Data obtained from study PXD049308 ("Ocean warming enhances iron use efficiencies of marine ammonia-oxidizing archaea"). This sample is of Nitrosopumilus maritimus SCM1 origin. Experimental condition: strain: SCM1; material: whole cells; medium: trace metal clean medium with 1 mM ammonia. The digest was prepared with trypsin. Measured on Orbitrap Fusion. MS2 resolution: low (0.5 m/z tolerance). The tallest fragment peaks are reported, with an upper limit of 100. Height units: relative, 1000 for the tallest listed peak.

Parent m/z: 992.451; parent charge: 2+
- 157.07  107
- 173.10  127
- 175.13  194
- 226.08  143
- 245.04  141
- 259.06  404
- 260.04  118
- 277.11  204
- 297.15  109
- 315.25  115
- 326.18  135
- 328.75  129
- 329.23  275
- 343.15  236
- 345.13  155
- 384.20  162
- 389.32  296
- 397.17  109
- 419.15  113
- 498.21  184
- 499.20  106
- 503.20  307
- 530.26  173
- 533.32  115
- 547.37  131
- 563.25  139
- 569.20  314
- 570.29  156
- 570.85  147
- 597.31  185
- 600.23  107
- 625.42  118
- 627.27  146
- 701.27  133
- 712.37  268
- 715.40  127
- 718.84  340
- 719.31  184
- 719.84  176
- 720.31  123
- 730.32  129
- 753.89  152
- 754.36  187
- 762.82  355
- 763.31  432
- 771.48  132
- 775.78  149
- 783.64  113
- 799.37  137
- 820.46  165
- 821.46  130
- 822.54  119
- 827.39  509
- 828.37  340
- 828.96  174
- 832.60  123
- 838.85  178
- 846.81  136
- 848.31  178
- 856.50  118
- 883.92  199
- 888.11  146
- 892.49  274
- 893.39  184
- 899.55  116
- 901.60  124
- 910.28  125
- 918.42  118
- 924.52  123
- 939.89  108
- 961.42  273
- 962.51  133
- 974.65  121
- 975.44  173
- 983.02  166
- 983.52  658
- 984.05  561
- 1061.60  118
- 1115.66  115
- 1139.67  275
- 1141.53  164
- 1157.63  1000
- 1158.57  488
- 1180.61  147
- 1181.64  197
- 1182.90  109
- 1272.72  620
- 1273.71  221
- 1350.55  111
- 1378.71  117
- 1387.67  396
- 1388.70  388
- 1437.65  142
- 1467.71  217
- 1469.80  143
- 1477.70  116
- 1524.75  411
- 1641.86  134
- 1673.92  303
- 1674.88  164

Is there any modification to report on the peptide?
Yes. What should be reported: carbamidomethylation on C14.

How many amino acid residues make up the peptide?
The peptide has 17 residues.

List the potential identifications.
* SIQMHDDPVEESIC[Carbamidomethyl]PAR	near certain, 99%

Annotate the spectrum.
157.07 y1-H2O, 173.10 a2, 175.13 y1, 326.18 y3-NH3, 329.23 b3, 343.15 y3, 503.20 y4, 597.31 b5, 712.37 b6, 763.31 y13 2+, 799.37 a7, 827.39 b7, 828.37 b7 isotope, 832.60 y7, 892.49 y15 2+, 924.52 b8, 961.42 y8, 962.51 y8 isotope, 983.52 precursor-H2O 2+, 1157.63 y10, 1158.57 y10 isotope, 1272.72 y11, 1273.71 y11 isotope, 1350.55 b12-H2O, 1387.67 y12, 1388.70 y12 isotope, 1524.75 y13, 1641.86 b14